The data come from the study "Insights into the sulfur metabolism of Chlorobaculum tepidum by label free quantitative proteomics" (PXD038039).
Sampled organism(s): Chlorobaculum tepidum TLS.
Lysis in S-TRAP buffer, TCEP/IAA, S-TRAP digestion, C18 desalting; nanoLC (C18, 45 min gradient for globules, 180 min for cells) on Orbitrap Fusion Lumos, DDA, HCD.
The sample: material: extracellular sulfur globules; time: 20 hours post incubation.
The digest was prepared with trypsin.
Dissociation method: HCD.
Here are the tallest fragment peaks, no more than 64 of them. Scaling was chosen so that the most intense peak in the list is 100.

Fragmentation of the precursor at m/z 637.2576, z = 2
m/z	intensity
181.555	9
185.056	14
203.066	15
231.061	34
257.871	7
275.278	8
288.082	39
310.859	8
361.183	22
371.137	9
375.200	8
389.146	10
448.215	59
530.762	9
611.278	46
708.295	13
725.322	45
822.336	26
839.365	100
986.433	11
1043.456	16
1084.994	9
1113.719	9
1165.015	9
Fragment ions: a2 = 203.066; b2 = 231.061; b3 = 288.082; y3 = 361.183; y4 = 448.215; y5 = 611.278; y6-NH3 = 708.295; y6 = 725.322; y7-NH3 = 822.336; y7 = 839.365; y8 = 986.433; y9 = 1043.456
Proposed sequence: DDGFNNYSGER
ID confidence: 99%
Calculated mass: 1272.5007 Da | Precursor mass error: -0.0 ppm | Share of listed intensity explained: 80% | Bond coverage: 7 of 10 | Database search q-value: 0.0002